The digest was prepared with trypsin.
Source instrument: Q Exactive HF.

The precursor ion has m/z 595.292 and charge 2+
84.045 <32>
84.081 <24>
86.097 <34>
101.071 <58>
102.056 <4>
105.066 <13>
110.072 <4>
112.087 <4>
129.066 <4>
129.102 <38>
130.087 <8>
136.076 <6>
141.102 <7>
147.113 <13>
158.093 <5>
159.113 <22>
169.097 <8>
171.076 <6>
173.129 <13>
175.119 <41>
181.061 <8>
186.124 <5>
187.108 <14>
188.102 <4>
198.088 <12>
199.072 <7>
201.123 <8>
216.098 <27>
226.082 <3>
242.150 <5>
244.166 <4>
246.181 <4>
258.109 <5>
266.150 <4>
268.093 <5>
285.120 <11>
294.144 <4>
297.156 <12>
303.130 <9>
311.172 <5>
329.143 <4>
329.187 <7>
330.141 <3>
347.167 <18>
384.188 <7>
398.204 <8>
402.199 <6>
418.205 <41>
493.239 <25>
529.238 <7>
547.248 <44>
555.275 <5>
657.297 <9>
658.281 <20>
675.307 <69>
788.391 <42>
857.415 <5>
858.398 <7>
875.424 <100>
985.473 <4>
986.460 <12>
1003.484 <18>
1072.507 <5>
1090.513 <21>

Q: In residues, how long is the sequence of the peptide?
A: Number of residues: 11.

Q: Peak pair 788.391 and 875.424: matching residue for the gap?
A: The step is 87.033; serine (S) has residue mass 87.032 and matches it.

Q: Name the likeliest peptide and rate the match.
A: VSQSLQEAGDR [0.99]

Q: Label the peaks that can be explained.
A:
84.045  imm. E-H2O
86.097  imm. L/I
101.071  imm. Q
102.056  imm. E
112.087  imm. R-NH3
129.066  int AG
158.093  y1-NH3
159.113  a2
169.097  b2-H2O
173.129  int SL-CO
175.119  y1
187.108  b2
188.102  int SQ-CO
198.088  int SQ-H2O
201.123  int SL
216.098  int SQ
242.150  int LQ
258.109  int QE
285.120  int SQS-H2O
297.156  b3-H2O
303.130  int SQS
329.143  int QEA
330.141  y3-NH3
347.167  y3
384.188  b4-H2O
402.199  b4
418.205  y4
493.239  y9-H2O++
529.238  y5-H2O
547.248  y5
657.297  y6-H2O
658.281  y6-NH3
675.307  y6
788.391  y7
857.415  y8-H2O
858.398  y8-NH3
875.424  y8
985.473  y9-H2O
986.460  y9-NH3
1003.484  y9
1072.507  y10-H2O
1090.513  y10

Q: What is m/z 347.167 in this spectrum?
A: The peak at m/z 347.167 belongs to y3, i.e. the last 3 residues (GDR), charge 1+.

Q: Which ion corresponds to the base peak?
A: m/z 875.424 = y8; the last 8 residues (SLQEAGDR), charge 1+.

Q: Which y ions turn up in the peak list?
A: y1, y3, y4, y5, y6, y7, y8, y9 and y10.